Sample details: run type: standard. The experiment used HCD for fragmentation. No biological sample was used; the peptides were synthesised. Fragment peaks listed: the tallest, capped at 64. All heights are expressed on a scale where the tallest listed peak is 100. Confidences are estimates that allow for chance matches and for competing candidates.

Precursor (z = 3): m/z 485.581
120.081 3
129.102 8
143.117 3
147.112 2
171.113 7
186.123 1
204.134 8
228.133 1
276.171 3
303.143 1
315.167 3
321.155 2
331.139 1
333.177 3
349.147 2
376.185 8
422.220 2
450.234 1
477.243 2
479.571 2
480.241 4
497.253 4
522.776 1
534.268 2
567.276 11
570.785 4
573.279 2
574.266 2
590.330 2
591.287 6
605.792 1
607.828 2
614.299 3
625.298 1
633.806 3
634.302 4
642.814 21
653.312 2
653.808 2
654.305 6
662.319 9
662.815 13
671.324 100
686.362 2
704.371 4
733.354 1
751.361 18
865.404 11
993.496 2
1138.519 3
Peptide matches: {"IGGSFKNPSSFEGK": "99%"}
Modifications: none
Elemental formula: C65H99N17O21
Calculated mass: 1453.7201 Da
Neutral mass: 1453.721 Da
Fragment assignments:
120.081	immonium F
129.102	y1-H2O
143.117	a2
147.112	y1
171.113	b2
186.123	y2-H2O
204.134	y2
228.133	b3
276.171	FK internal
315.167	b4
333.177	y3
349.147	GGSF internal
376.185	y7(2+)
477.243	SFKN internal
479.571	precursor-H2O(3+)
480.241	y4
497.253	y9(2+)
567.276	y5
570.785	y10(2+)
590.330	b6
605.792	y11-NH3(2+)
614.299	y11(2+)
633.806	y12-H2O(2+)
634.302	y12-NH3(2+)
642.814	y12(2+)
654.305	y6
662.319	y13-H2O(2+)
662.815	y13-NH3(2+)
671.324	y13(2+)
686.362	b7-H2O
704.371	b7
733.354	y7-H2O
751.361	y7
865.404	y8
993.496	y9